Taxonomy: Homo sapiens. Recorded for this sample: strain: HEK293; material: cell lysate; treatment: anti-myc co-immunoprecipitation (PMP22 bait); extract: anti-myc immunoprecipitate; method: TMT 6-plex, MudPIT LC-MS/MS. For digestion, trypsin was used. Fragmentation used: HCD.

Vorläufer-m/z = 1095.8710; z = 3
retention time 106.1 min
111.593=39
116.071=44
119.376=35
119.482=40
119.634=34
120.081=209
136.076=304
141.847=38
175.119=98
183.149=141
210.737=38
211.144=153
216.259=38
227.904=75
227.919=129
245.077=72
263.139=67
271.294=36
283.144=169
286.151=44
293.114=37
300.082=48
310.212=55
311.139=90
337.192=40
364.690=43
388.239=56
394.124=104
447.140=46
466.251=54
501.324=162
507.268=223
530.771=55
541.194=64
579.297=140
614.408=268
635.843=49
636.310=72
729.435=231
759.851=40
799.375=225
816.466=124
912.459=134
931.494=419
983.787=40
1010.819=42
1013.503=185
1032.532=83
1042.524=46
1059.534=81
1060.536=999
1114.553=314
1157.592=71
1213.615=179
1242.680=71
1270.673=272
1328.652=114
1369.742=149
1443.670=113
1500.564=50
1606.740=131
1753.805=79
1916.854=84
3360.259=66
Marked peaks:
175.119	y1 +R
507.268	y4 +GFQ
636.310	y5 +E
799.375	y6 +Y
912.459	y7 +L
1013.503	y8 +T
1114.553	y9 +T
1213.615	y10 +V
1328.652	y11 +D
1443.670	y12 +D
1606.740	y13 +Y
1753.805	y14 +F
1916.854	y15 +Y
388.239	b2 +[+229.1629]-SA
501.324	b3 +L
614.408	b4 +L
729.435	b5 +D
816.466	b6 +S
931.494	b7 +D
1060.536	b8 +E
1157.592	b9 +P
1270.673	b10 +L
1369.742	b11 +V
286.151	y2-NH3
1042.524	b8-H2O
1242.680	a10
183.149	internal PL-CO
211.144	internal PL
245.077	internal DE
263.139	internal VY
283.144	internal YF-CO
293.114	internal YE
310.212	internal PLV
311.139	internal YF
394.124	internal YDD
541.194	internal FYDD
120.081	Imm-F
136.076	Imm-Y
Candidate: [+229.1629]-SALLDSDEPLVYFYDDVTTLYEGFQR
Probability: 99%
PTMs: a TMT 6/10/11-plex tag on the N-terminus
Share of listed intensity explained: 82%
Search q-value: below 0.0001
Species: Homo sapiens
Neutral mass: 3284.591 Da